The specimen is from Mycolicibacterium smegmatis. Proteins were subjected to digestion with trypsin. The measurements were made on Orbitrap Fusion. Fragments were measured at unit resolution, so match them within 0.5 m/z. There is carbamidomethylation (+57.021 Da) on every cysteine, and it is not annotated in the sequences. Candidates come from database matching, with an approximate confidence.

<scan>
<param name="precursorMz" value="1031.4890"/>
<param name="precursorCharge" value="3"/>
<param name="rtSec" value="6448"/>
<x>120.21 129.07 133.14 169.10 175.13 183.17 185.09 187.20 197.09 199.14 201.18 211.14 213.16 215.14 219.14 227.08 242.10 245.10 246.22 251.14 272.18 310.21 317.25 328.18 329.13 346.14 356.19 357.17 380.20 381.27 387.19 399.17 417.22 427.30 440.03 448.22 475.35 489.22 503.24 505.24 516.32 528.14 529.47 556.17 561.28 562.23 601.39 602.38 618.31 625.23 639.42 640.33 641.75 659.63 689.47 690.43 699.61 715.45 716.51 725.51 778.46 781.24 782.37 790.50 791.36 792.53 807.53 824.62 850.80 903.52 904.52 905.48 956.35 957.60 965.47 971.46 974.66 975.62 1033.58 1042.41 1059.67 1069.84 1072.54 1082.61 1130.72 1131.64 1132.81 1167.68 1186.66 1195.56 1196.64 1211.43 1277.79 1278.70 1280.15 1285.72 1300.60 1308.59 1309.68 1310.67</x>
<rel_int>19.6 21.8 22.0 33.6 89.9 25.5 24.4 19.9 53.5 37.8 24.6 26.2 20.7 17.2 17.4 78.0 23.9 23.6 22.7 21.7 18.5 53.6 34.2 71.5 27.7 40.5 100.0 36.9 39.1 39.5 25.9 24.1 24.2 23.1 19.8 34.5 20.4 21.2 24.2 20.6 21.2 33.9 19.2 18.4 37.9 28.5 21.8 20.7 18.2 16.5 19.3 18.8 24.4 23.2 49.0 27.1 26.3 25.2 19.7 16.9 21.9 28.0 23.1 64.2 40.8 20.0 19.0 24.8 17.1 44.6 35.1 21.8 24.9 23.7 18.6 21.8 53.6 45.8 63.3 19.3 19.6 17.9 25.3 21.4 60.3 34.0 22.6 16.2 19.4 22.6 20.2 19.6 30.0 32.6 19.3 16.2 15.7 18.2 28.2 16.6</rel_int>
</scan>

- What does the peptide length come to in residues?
  27 amino acid residues.

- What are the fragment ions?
  y1 at 175.13 | y7 at 790.50 | y11 at 1130.72 | y9 at 974.66 | y6 at 689.47 | y8 at 903.52 | y7 isotope at 791.36 | b3 at 380.20 | y5 at 561.28 | y4 at 448.22 | y3 at 317.25 | y11 isotope at 1131.64 | y12 at 1277.79 | y6 isotope at 690.43 | b9 at 1072.54 | y2 at 246.22 | b8 at 971.46 | b2 at 251.14 | y10^2 at 516.32 | imm(F) at 120.21 | y12^2 at 639.42 | y23^2 at 1308.59 | b11 at 1300.60

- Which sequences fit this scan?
  LHEPFEAM(+15.99)TIDCPEEFVGAITQLMAAR (confident)

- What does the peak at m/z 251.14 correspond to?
  m/z 251.14 is due to b2, that is, the first 2 residues (LH), charge 1+.